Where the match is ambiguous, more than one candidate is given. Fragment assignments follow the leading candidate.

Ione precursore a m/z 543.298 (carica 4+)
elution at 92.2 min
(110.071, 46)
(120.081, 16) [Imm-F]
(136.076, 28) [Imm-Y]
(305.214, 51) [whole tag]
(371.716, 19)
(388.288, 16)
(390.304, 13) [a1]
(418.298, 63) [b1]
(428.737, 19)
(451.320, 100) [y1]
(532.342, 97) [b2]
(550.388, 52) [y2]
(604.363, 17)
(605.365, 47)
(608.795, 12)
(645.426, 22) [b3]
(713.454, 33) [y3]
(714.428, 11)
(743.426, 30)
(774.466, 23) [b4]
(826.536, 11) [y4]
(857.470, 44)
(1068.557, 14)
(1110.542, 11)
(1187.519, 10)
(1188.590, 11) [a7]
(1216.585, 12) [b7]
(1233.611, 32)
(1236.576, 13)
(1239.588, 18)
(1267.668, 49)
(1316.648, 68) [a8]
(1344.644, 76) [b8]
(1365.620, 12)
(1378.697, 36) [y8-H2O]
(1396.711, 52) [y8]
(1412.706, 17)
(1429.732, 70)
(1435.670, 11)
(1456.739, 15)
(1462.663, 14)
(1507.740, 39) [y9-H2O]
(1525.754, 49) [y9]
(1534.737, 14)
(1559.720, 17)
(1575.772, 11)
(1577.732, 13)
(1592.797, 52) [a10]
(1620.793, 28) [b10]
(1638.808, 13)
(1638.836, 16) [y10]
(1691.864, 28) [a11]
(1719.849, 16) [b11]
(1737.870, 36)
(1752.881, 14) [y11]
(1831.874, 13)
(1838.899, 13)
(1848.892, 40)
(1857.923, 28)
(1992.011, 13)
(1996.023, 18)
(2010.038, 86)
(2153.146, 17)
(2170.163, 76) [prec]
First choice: [TMTpro]-LNLEEFQQLYVK[TMTpro] and a calcium ion in place of two protons (+37.947 Da), position not fixed by the fragments [90%]
Source protein: Visinin-like protein 1 (Vsnl1, P62762)
Position in protein: 43-54
Protein's organism: Rattus norvegicus

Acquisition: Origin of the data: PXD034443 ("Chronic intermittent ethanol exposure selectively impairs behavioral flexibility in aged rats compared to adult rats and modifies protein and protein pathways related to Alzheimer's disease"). The sample originates from Rattus norvegicus. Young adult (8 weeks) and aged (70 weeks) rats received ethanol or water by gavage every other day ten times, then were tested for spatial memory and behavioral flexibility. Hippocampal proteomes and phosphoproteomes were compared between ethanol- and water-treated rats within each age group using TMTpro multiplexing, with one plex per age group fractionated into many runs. Sample conditions: material: hippocampus; time: aged (70 weeks old at start); tmt mix: ethanol gavage and water gavage rats; fraction: 11. For digestion, trypsin was used. The mass spectrometer was Q Exactive HF.